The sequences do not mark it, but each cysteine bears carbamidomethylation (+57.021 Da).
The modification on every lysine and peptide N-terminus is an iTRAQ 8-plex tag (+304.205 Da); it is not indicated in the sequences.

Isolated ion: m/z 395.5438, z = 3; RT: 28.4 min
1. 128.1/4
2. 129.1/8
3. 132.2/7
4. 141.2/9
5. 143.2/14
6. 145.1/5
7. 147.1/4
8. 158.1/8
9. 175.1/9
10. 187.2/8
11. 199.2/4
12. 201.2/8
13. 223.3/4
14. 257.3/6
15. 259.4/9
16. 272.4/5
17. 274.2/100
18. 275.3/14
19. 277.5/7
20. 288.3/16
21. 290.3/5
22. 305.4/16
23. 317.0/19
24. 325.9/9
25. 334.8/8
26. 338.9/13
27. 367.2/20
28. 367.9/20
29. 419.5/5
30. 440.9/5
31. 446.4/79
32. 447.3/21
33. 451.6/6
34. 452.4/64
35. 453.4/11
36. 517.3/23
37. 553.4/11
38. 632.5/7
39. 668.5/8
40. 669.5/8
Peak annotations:
158.1	y1-17
175.1	y1
257.3	y2-17
259.4	y5^2+
274.2	y2
317.0	y6^2+
367.2	y7^2+
446.4	y4
447.3	y4 iso1
452.4	b1
453.4	b1 iso1
517.3	y5
553.4	b2
632.5	y6
668.5	b3
Peptide candidates:
#1 FTDAGDVR (0.99)
PTMs: only the fixed ones
Share of listed intensity explained: 65%
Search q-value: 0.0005
From protein: Sortilin-related VPS10 domain containing receptor 2 (Sorcs2, D3ZW09)
Location: 933-940
Measured neutral mass: 1183.610 Da
Order not shown by the fragments: G5-D6

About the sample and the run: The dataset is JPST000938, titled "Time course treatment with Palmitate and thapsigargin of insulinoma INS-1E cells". Taxon: Rattus rattus. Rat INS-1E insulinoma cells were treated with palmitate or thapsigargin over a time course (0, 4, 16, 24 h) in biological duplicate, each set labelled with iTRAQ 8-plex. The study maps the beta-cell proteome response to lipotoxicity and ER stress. Sample conditions: material: INS-1E insulinoma cells; strain: INS-1E. Proteins were proteolysed with trypsin. Spectra from LTQ Orbitrap Velos, fragmentation method CID. Fragments were measured at unit resolution, so match them within 0.5 m/z.